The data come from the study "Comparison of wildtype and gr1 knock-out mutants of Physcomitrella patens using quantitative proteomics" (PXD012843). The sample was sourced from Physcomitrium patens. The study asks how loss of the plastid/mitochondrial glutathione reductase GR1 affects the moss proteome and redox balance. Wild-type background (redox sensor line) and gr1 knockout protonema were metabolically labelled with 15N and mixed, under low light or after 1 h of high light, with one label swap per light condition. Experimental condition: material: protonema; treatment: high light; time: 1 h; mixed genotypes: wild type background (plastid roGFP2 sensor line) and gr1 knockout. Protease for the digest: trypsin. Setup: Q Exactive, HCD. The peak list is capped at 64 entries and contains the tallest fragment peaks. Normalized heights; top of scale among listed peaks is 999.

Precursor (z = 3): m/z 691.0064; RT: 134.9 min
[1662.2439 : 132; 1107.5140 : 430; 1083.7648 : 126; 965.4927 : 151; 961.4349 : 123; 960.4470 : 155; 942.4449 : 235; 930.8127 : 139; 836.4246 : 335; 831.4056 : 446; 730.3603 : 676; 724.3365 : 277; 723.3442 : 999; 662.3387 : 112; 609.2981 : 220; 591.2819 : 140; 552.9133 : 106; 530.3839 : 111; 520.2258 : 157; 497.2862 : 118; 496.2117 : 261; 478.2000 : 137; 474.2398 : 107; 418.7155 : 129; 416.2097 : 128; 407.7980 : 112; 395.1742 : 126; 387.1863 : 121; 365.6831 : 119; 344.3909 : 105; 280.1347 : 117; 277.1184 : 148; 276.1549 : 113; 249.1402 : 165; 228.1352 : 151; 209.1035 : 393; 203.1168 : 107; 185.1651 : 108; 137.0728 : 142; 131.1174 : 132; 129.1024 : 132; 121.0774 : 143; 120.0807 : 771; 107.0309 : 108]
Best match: AHAESINLQFETPLDEEK
ID confidence: 99%
Mass error: +3.3 ppm; Intensity explained: 70%; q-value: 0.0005; Stretches of unproven order: A1-H2, A3-S5, P13-L14, D15-E16, E17-K18
Peak assignments:
[1662.2439 : 132 (n/a); 1107.5140 : 430 (y9); 1083.7648 : 126 (n/a); 965.4927 : 151 (n/a); 961.4349 : 123 (n/a); 960.4470 : 155 (y8); 942.4449 : 235 (y8-H2O); 930.8127 : 139 (n/a); 836.4246 : 335 (b8); 831.4056 : 446 (y7); 730.3603 : 676 (y6); 724.3365 : 277 (n/a); 723.3442 : 999 (b7); 662.3387 : 112 (n/a); 609.2981 : 220 (b6); 591.2819 : 140 (b6-H2O); 552.9133 : 106 (n/a); 530.3839 : 111 (n/a); 520.2258 : 157 (y4); 497.2862 : 118 (n/a); 496.2117 : 261 (b5); 478.2000 : 137 (b5-H2O); 474.2398 : 107 (b9-NH3(2+)); 418.7155 : 129 (b8(2+)); 416.2097 : 128 (y7(2+)); 407.7980 : 112 (n/a); 395.1742 : 126 (n/a); 387.1863 : 121 (y3-H2O); 365.6831 : 119 (y6(2+)); 344.3909 : 105 (n/a); 280.1347 : 117 (n/a); 277.1184 : 148 (internal-FE); 276.1549 : 113 (y2); 249.1402 : 165 (n/a); 228.1352 : 151 (internal-IN); 209.1035 : 393 (b2); 203.1168 : 107 (n/a); 185.1651 : 108 (n/a); 137.0728 : 142 (n/a); 131.1174 : 132 (n/a); 129.1024 : 132 (y1-H2O); 121.0774 : 143 (n/a); 120.0807 : 771 (immonium F); 107.0309 : 108 (n/a)]